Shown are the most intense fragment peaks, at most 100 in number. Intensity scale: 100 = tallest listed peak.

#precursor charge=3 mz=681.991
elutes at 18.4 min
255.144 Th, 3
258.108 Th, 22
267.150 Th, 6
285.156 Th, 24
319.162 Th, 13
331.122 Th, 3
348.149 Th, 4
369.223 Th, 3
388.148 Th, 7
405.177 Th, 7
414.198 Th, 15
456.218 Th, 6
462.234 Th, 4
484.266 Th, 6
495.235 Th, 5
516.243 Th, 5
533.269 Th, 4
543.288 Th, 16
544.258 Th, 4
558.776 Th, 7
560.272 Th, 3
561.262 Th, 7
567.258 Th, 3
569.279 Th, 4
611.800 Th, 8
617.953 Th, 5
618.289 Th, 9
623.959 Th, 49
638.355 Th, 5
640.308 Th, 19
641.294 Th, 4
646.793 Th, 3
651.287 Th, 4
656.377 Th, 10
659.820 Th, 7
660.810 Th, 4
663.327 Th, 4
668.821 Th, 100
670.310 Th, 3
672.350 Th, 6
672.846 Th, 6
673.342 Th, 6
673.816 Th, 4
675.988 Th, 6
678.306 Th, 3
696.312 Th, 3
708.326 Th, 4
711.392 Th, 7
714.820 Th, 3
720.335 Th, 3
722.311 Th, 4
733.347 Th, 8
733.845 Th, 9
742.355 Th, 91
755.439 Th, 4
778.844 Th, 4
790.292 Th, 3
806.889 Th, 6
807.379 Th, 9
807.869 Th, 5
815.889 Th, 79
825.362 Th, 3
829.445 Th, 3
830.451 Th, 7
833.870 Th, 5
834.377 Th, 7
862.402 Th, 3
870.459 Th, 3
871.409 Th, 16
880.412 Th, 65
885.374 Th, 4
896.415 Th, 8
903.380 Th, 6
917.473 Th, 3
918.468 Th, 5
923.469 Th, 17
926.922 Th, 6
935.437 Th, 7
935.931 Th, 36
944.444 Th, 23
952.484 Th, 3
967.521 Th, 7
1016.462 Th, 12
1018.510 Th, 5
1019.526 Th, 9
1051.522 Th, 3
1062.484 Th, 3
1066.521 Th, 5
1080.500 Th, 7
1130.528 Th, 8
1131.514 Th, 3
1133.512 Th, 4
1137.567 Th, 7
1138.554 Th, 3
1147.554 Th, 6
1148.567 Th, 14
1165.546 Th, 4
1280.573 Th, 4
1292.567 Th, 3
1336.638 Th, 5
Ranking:
  GVQEFFGGGNQPDRVHDGK [confident]
Modifications: none; Formula: C88H130N28O29; Calculated mass: 2042.9559 Da; Share of listed intensity explained: 61%; Cleavages seen: 12 of 18; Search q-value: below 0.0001
Matched peaks: {"internal-QE": 258.108, "b3": 285.156, "y3": 319.162, "internal-QEF": 405.177, "b4": 414.198, "y4": 456.218, "y8 2+": 462.234, "a5": 533.269, "b5": 561.262, "y11 2+": 611.800, "y12 2+": 640.308, "y13-H2O 2+": 659.820, "y13 2+": 668.821, "prec-H2O 3+": 675.988, "b6": 708.326, "y6": 711.392, "y14-H2O 2+": 733.347, "y14-NH3 2+": 733.845, "y14 2+": 742.355, "y15-H2O 2+": 806.889, "y15-NH3 2+": 807.379, "y15 2+": 815.889, "y16-H2O 2+": 871.409, "y16 2+": 880.412, "y8": 923.469, "y17-H2O 2+": 935.437, "y17-NH3 2+": 935.931, "y17 2+": 944.444, "y9": 1051.522, "y10-H2O": 1147.554, "y13": 1336.638}

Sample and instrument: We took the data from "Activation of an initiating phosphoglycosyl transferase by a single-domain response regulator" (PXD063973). The sample under study is from Myxococcus xanthus DK 1622. Conditions of this sample: strain: DK1622 background; material: cells. Protein digestion was performed with trypsin. Instrument and fragmentation method: Orbitrap Exploris 480, HCD.